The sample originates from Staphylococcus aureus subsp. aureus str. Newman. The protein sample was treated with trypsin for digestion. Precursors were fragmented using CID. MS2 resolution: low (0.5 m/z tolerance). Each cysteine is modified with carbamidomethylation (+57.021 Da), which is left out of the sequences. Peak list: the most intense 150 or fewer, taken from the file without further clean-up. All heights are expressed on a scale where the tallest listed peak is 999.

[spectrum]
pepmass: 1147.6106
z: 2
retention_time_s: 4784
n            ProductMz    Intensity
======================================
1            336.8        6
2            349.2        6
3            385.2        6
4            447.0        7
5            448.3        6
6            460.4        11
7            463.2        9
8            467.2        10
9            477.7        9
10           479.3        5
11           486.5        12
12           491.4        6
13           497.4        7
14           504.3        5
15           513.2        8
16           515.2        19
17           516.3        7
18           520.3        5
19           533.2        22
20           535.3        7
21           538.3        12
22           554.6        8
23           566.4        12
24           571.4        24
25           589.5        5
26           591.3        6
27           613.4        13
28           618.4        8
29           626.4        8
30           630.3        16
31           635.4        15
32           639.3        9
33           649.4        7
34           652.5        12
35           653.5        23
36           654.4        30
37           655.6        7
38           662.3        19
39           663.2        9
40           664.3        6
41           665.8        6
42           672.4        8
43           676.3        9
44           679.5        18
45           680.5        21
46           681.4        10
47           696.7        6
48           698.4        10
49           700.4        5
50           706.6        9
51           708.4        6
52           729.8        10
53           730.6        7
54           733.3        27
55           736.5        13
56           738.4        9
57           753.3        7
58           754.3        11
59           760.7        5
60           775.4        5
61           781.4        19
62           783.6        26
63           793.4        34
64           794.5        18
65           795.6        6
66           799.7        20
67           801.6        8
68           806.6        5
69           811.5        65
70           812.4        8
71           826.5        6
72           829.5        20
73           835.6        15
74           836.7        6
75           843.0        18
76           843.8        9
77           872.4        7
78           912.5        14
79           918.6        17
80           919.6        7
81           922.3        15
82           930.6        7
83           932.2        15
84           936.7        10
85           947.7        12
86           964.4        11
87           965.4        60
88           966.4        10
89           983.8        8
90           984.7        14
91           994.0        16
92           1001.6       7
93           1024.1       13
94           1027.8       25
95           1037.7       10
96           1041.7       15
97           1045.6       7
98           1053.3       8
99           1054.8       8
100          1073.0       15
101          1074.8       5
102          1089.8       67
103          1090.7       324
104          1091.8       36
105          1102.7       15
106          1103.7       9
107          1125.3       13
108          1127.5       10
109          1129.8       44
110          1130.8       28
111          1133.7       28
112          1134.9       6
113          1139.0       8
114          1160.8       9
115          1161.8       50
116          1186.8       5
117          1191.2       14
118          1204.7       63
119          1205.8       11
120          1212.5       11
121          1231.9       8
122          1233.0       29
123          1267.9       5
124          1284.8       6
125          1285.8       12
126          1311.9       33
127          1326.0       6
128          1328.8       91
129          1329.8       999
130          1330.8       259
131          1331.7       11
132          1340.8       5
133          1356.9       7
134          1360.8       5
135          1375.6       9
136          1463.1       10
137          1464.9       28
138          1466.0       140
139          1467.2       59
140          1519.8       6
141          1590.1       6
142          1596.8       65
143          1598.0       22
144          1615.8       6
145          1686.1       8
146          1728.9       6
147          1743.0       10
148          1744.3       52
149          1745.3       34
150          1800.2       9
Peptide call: YGSGSVFMK(+8)PAAPGTGVIAGGPVR(+10) (0.99)
Theoretical neutral mass: 2293.2008 Da; Mass error: +2.6 ppm; Cleavages seen: 7 of 23; Protein: Small ribosomal subunit protein uS5 (rpsE, A6QJ75); Residues whose order the peaks leave open: Y1-V6, P13-R24
Fragment assignments: 1090.7 y_12, 1161.8 y_13, 1233.0 y_14, 1329.8 y_15, 1466.0 y_16, 1596.8 y_17, 1744.3 y_18, 829.5 b_8, 965.4 b_9, 1133.7 b_11, 1204.7 b_12, 1311.9 y_15-H2O, 533.2 b_6-H2O, 680.5 b_7-H2O, 811.5 b_8-H2O, 681.4 b_7-H2O iso1, 812.4 b_8-H2O iso1, 966.4 b_9 iso1, 1091.8 y_12 iso1, 1205.8 b_12 iso1, 1330.8 y_15 iso1, 1745.3 y_18 iso1